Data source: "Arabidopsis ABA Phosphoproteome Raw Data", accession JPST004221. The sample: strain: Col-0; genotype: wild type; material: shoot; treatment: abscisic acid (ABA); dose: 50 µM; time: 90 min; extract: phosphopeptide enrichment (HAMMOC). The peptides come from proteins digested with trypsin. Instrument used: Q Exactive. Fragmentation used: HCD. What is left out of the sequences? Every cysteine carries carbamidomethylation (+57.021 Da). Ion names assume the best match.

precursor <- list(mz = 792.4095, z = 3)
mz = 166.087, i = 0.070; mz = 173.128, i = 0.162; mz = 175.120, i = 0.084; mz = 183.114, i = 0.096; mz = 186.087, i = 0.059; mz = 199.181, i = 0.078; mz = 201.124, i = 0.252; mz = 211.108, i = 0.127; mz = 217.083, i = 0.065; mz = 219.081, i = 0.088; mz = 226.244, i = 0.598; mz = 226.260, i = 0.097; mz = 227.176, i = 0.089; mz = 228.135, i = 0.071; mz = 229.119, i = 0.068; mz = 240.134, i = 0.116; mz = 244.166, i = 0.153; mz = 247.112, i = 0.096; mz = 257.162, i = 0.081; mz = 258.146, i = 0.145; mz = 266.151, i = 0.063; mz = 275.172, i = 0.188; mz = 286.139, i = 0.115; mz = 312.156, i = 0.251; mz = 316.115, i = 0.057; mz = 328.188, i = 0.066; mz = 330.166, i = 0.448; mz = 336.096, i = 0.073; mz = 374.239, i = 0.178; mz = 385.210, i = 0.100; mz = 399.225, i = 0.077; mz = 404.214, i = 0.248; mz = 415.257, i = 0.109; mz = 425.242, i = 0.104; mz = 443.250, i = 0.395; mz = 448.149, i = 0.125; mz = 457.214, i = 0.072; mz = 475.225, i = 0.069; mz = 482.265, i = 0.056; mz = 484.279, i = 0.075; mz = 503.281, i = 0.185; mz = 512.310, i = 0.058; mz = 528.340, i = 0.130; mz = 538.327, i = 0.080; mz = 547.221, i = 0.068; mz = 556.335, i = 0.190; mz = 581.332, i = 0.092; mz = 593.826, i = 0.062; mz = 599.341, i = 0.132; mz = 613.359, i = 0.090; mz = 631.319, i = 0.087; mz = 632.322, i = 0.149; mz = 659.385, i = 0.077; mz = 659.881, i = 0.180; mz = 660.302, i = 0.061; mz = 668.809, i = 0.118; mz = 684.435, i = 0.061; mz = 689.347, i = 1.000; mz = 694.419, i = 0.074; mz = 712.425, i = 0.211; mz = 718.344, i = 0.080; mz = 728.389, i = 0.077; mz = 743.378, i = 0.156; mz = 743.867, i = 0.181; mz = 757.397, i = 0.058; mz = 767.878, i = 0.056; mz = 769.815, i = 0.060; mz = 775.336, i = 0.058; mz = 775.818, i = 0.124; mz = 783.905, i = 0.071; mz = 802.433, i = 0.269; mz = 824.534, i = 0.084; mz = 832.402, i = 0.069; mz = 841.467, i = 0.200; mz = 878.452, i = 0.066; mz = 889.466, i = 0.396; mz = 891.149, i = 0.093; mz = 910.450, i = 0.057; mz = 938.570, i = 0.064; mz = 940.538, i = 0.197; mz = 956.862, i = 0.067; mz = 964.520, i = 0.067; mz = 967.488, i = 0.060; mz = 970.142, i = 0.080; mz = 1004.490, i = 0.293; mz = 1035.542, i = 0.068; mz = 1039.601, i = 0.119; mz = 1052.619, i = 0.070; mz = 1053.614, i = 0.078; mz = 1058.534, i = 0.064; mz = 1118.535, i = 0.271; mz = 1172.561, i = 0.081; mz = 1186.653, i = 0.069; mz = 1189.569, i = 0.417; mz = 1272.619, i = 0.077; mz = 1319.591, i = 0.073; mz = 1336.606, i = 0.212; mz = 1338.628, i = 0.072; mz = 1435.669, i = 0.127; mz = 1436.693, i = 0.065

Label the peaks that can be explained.
  275.172 y2 +QK
  374.239 y3 +V
  503.281 y4 +E
  632.322 y5 +E
  689.347 y6 +G
  802.433 y7 +I
  889.466 y8 +S
  1004.490 y9 +D
  1118.535 y10 +N
  1189.569 y11 +A
  1336.606 y12 +M[+15.9949]
  668.809 y12 2+
  1435.669 y13 +V
  718.344 y13 2+
  767.878 y14 2+ +V
  832.402 y15 2+ +E
  910.450 y17 2+ +GV
  201.124 b2 +LS
  330.166 b3 +E
  443.250 b4 +L
  556.335 b5 +L
  613.359 b6 +G
  712.425 b7 +V
  841.467 b8 +E
  940.538 b9 +V
  1039.601 b10 +V
  1186.653 b11 +M[+15.9949]
  257.162 y2-H2O
  258.146 y2-NH3
  1319.591 y12-NH3
  660.302 y12-NH3 2+
  183.114 b2-H2O
  312.156 b3-H2O
  425.242 b4-H2O
  538.327 b5-H2O
  694.419 b7-H2O
  173.128 a2
  415.257 a4
  528.340 a5
  186.087 internal AN
  199.181 internal LL-CO
  211.108 internal VE-H2O
  217.083 internal SE
  219.081 internal M[+15.9949]A
  227.176 internal LL
  228.135 internal VQ
  229.119 internal VE
  247.112 internal VM[+15.9949]
  286.139 internal GVE
  316.115 internal GEE
  328.188 internal VEV
  385.210 internal GVEV
  399.225 internal LGVE
  448.149 internal M[+15.9949]AND
  475.225 internal EVVM[+15.9949]

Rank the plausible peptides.
LSELLGVEVVM[+15.9949]ANDSIGEEVQK (secure, 99%)

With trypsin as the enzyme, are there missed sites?
No, none.

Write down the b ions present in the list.
b2, b3, b4, b5, b6, b7, b8, b9, b10 and b11.

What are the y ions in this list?
y2, y3, y4, y5, y6, y7, y8, y9, y10, y11, y12, y13, y14, y15 and y17.